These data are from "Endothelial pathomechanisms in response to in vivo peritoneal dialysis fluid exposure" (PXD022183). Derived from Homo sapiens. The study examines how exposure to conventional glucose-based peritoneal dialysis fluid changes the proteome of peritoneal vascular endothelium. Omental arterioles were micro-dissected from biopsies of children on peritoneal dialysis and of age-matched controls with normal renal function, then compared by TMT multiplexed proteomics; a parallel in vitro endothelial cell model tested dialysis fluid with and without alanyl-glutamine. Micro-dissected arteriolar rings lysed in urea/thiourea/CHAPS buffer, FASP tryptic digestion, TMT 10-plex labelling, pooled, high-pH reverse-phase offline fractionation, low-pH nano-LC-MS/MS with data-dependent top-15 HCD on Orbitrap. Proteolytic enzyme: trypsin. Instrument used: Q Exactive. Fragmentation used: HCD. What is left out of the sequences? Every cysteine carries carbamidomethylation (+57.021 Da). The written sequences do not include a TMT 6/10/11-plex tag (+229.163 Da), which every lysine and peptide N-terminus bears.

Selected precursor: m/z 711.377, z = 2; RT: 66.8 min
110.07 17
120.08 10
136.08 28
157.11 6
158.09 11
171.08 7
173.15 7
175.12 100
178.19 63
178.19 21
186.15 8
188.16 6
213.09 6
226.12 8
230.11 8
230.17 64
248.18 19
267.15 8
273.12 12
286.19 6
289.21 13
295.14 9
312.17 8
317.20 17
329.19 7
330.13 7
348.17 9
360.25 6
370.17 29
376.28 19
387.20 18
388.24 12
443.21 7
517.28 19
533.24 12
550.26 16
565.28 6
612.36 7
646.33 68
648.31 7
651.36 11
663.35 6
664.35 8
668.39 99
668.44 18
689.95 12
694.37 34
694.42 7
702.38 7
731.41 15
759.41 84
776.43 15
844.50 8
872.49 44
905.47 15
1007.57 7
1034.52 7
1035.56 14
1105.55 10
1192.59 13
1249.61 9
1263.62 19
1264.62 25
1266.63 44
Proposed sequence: SAEELIYPDR - 0.99
Explained intensity: 55% | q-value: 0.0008 | From protein: Procollagen-lysine,2-oxoglutarate 5-dioxygenase 1 (PLOD1, Q02809) | Protein's organism: Homo sapiens | Observed mass: 1420.739 Da | Order not shown by the fragments: P8-D9
Identified fragments: 175.12: y1 | 759.41: b5 | 646.33: b4 | 230.17: intact tag | 872.49: b6 | 370.17: y3-NH3 | 136.08: imm(Y) | 517.28: b3 | 387.20: y3 | 317.20: b1 | 550.26: y4 | 731.41: a5 | 776.43: y6 | 905.47: y7 | 1035.56: b7 | 289.21: a1 | 533.24: y4-NH3 | 388.24: b2 | 273.12: y2-NH3 | 158.09: y1-NH3 | 1105.55: y9 | 844.50: a6 | 1007.57: a7 | 1034.52: y8 | 330.13: internal-AEE | 443.21: internal-AEEL | 702.38: prec-H2O^2 | 663.35: y5 | 157.11: y1-H2O | 360.25: a2 | 213.09: internal-PD